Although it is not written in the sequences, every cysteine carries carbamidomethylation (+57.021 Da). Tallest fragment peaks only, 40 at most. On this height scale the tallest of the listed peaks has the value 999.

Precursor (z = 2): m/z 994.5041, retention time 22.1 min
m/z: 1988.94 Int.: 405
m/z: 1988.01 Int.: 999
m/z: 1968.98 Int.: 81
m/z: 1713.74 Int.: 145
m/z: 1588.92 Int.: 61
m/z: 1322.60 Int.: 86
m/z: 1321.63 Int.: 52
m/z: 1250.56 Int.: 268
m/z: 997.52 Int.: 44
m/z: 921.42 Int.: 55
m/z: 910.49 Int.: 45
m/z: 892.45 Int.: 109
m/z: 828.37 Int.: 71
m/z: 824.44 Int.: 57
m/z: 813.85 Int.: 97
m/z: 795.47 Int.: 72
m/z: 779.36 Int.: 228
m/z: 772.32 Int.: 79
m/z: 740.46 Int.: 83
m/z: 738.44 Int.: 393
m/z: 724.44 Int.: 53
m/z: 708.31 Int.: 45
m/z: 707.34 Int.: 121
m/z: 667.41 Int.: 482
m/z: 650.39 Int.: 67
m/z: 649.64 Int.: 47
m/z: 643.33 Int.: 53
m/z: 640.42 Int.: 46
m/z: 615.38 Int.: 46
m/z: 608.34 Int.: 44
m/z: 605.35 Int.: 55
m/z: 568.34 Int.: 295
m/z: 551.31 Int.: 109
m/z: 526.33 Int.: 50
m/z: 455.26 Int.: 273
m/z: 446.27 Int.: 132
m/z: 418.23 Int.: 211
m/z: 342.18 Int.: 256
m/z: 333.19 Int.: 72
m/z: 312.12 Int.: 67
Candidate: GGNIILVAGDDAIADM[Oxidation]LASR (confidence 99%)
Elemental formula: C83H142N24O30S
Calculated mass: 1987.0044 Da
Explained intensity: 47%
Bonds covered: 11 of 19
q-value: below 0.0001
Species: Akkermansia muciniphila
Peak labels:
y3 333.19
y4 446.27
y7 779.36
y8 892.45
y12 1250.56
b4 342.18
b5 455.26
b6 568.34
b7 667.41
b8 738.44
b9 795.47
b10 910.49
b6-NH3 551.31
b7-NH3 650.39

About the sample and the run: Taxonomy: Akkermansia muciniphila ATCC BAA-835. Recorded for this sample: strain: ATCC BAA-835; treatment: monoculture; medium: BHI base medium; material: cell pellet; time: 24 h. Digestion enzyme: trypsin. The instrument used was timsTOF Pro.